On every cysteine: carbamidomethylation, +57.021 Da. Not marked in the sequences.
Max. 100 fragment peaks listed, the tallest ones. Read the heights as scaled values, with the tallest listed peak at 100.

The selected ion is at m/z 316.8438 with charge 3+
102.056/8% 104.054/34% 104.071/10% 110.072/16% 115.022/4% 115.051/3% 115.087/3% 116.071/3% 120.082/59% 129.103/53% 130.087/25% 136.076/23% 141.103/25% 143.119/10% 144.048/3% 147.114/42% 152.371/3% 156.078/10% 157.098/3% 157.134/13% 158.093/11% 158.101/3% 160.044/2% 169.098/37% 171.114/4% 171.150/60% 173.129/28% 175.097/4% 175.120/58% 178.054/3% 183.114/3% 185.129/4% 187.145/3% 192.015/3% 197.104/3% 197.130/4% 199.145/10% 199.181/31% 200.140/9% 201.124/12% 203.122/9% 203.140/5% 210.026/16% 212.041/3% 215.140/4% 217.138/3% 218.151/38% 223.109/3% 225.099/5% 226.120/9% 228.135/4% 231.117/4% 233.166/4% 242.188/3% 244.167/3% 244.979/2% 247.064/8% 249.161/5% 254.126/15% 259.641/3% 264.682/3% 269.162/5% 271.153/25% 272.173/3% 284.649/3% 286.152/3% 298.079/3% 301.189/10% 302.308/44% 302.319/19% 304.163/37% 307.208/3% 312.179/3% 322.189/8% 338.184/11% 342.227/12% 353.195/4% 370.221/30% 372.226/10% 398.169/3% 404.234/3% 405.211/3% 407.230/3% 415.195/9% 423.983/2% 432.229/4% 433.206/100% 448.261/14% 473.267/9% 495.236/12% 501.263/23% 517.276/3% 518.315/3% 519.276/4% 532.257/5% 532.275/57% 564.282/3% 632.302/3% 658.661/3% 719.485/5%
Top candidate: NRVMMVAK, near certain
Modified residues: none; Precursor error: +5.4 ppm; Matched intensity: 27%; Bond coverage: 6 of 7; From protein: Protein disulfide-isomerase A3 (PDIA3, P38657); Species: Bos taurus; Neutral mass: 947.510 Da; Residues the ladder does not order: N1-R2
Assigned peaks: y1 147.114, y2 218.151, y4 448.261, b2 271.153, b3 370.221, b4 501.263, b5 632.302, y1-H2O 129.103, y1-NH3 130.087, y2-H2O 200.140, y2-NH3 201.124, b2-NH3 254.126, b3-NH3 353.195, a3 342.227, a4 473.267, imm(M) 104.054

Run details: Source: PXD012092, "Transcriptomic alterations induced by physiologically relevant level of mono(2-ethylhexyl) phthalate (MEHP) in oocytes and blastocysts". Sample from Bos taurus. The study tests whether a physiologically relevant residual level of MEHP (20 nM) during in vitro maturation of bovine oocytes alters the oocytes and the blastocysts derived from them. The oocytes were matured with or without MEHP for 22 h, and a feasibility proteomic comparison was made on pools of 200 mature oocytes per group (control and MEHP). Experimental condition: material: in vitro matured oocytes (pool of 200). The proteins underwent trypsin digestion. Mass spectrometer used: Q Exactive.